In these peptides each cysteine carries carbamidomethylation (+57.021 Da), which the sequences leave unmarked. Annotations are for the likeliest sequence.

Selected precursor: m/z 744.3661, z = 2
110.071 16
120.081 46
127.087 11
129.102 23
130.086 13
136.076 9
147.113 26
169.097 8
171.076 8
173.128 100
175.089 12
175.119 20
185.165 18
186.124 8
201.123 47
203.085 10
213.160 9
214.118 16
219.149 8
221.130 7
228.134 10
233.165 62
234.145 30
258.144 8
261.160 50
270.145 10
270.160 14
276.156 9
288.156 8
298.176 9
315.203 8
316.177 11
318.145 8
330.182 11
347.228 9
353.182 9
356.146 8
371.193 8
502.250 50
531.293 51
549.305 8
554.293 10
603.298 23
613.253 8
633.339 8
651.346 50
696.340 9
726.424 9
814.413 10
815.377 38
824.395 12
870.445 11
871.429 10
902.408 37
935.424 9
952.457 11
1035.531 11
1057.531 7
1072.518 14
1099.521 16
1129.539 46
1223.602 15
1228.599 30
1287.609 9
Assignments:
129.102 → y1-H2O
130.086 → y1-NH3
136.076 → imm Y
147.113 → y1
175.089 → a2
203.085 → b2
234.145 → y2
554.293 → y6
633.339 → y7-H2O
651.346 → y7
814.413 → y8
1057.531 → y11
Ranked matches:
  AMLDSGVYPPGS[-18.0106]PSK, 80%
  AMLDSGVYPPGSPS[-18.0106]K, 5%
  none of these, 15%
The doubt is over which residue is modified.

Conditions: In terms of species, the sample is from Mus musculus. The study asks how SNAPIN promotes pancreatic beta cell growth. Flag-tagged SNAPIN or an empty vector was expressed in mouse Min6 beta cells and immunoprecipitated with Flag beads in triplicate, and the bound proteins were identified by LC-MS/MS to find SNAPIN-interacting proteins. Conditions of this sample: strain: Min6; material: pancreatic beta cell line cells; treatment: anti-Flag pull-down; extract: Flag immunoprecipitation eluate. Enzymatic digestion was performed using trypsin. Spectra were recorded on Orbitrap Fusion Lumos using HCD fragmentation.